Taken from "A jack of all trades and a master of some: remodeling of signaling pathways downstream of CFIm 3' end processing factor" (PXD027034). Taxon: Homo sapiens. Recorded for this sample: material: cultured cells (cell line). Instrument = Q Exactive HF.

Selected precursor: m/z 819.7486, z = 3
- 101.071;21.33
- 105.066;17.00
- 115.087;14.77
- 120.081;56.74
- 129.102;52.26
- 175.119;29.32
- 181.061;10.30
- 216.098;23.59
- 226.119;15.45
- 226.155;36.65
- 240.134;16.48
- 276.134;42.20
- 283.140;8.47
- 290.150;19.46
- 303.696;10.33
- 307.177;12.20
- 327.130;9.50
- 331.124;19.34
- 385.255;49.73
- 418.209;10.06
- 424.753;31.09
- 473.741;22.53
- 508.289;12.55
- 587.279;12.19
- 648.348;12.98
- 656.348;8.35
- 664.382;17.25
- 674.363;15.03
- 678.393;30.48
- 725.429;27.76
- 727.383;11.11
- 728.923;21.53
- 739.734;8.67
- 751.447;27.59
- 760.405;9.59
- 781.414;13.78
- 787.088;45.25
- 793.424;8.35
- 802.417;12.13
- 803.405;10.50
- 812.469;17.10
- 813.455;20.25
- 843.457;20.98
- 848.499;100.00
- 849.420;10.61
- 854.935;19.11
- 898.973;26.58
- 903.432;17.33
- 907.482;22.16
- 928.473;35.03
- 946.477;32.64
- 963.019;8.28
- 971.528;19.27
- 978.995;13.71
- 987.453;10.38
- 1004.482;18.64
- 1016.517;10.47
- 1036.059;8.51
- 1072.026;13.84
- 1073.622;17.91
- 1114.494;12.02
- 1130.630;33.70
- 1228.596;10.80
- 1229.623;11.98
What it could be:
1) AAFQKQNDTPKGPQPPTVS[+79.9663]PIR (very likely)
2) AAFQKQNDTPKGPQPPT[+79.9663]VSPIR (long shot)
The site of the modification is ambiguous.
Formula: C105H170N31O35P; Cleavages seen: 10 of 21; Protein match: 28S rRNA (cytosine(4447)-C(5))-methyltransferase (NOP2, P46087); Position in protein: 768-789; Organism: Homo sapiens; Order not shown by the fragments: A1-F3, K5-Q6, N7-D8, P10-K11, G12-Q14, P16-S19, P20-I21
Annotation, taking the likeliest candidate:
101.071	Imm-Q
115.087	a2
120.081	Imm-F
175.119	y1
226.119	internal-PQ
226.155	internal-PK
276.134	internal-FQ
283.140	internal-GPQ
290.150	b3
331.124	internal-NDT
385.255	y3
418.209	b4
424.753	y8-H3PO4²⁺
473.741	y8²⁺
508.289	internal-PKGPQ
656.348	b6-H2O
674.363	b6
678.393	y13-H3PO4²⁺
727.383	y13²⁺
728.923	y14-H3PO4²⁺
751.447	y7-H3PO4
787.088	prec-H3PO4³⁺
843.457	y16-H3PO4²⁺
848.499	y8-H3PO4
849.420	y7
903.432	b8
907.482	y17-H3PO4²⁺
928.473	y8-H2O
946.477	y8
971.528	y18-H3PO4²⁺
987.453	b9-NH3
1004.482	b9
1073.622	y10-H3PO4
1130.630	y11-H3PO4
1228.596	y11
1229.623	b11